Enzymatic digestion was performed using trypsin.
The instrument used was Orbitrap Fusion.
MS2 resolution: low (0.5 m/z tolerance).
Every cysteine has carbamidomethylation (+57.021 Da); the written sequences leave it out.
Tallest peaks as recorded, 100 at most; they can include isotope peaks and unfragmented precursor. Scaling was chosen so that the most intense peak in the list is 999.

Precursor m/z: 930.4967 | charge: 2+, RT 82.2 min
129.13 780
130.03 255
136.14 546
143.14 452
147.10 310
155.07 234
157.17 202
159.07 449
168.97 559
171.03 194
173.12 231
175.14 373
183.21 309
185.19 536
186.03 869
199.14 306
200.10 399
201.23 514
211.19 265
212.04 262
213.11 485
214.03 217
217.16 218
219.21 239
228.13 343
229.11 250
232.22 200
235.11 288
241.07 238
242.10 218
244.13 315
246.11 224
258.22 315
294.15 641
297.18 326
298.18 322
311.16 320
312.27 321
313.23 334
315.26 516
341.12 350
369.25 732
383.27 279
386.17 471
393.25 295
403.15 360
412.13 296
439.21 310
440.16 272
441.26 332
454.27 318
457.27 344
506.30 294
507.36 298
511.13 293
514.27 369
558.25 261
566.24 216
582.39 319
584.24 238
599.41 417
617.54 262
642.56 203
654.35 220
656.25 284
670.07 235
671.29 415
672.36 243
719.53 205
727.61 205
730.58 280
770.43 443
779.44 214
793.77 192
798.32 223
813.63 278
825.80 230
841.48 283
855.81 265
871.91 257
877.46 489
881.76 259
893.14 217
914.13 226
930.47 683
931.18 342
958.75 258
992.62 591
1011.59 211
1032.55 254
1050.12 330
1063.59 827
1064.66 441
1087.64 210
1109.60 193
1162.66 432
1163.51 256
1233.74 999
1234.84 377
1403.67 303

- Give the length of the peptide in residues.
  Length: 19 residues.

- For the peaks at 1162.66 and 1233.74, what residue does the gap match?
  Measured gap 71.08 versus residue mass 71.04: a match to alanine (A).

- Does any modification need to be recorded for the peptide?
  No, nothing to report.

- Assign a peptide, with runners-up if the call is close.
  GQEAAGIAVADGSQVLVFK 0.99

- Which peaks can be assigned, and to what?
  147.10 y1+ | 294.15 y2+ | 393.25 y3+ | 506.30 y4+ | 877.46 y8+ | 992.62 y9+ | 1063.59 y10+ | 1162.66 y11+ | 1233.74 y12+ | 617.54 y12++ | 1403.67 y14+ | 186.03 b2+ | 315.26 b3+ | 386.17 b4+ | 457.27 b5+ | 514.27 b6+ | 129.13 y1-H2O+ | 297.18 b3-H2O+ | 439.21 b5-H2O+ | 779.44 b9-H2O+ | 1109.60 b13-H2O+ | 1064.66 y10+ isotope | 1163.51 y11+ isotope | 1234.84 y12+ isotope